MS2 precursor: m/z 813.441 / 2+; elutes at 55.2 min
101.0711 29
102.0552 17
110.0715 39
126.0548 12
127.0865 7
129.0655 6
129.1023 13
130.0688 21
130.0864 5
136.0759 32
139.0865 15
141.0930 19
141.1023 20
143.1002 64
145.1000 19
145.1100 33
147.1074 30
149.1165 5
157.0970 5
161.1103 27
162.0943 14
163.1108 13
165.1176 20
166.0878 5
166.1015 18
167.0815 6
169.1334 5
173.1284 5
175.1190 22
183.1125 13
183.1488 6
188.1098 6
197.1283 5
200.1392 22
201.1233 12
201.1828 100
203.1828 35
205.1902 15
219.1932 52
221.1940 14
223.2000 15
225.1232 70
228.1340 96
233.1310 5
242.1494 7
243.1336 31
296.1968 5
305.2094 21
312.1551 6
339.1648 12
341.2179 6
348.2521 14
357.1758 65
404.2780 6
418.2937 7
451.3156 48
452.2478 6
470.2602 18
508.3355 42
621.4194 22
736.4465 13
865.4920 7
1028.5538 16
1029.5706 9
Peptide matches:
1. (ac)-SLNLQYEDIGK(itraq8) [high]
Formula: C65[13C]7H116N17[15N]O24
Bond coverage: 9 of 10
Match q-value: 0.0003
Protein: NTF2-related export protein (Ntf-2r, Q8I8H2)
Taxon: Drosophila melanogaster
Measured neutral mass: 1624.867 Da
Assignments: 451.3156 = y1; 508.3355 = y2; 621.4194 = y3; 736.4465 = y4; 865.4920 = y5; 1028.5538 = y6; 243.1336 = b2; 357.1758 = b3; 470.2602 = b4; 225.1232 = b2-H2O; 339.1648 = b3-H2O; 452.2478 = b4-H2O; 102.0552 = a1; 341.2179 = int LNL; 101.0711 = Q immonium; 136.0759 = Y immonium; 305.2094 = cleaved tag

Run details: Sample from Drosophila melanogaster. The study asks how Wolbachia (wMel) infection changes the phosphoproteome of the male reproductive system of Drosophila melanogaster, in relation to spermatogenesis. Male reproductive systems from Wolbachia-infected flies and uninfected (Wolbachia-free) flies were compared in three biological replicates each using iTRAQ labelling and phosphopeptide enrichment. Sample conditions: material: male reproductive system (testis, accessory gland, ejaculatory duct, ejaculatory bulb); extract: TiO2 phosphopeptide enrichment; mixed conditions: Wolbachia wMel-infected and uninfected males, 3 replicates each. Digestion of the proteins employed trypsin. Peptides were fragmented with HCD and the spectra were recorded on Q Exactive HF.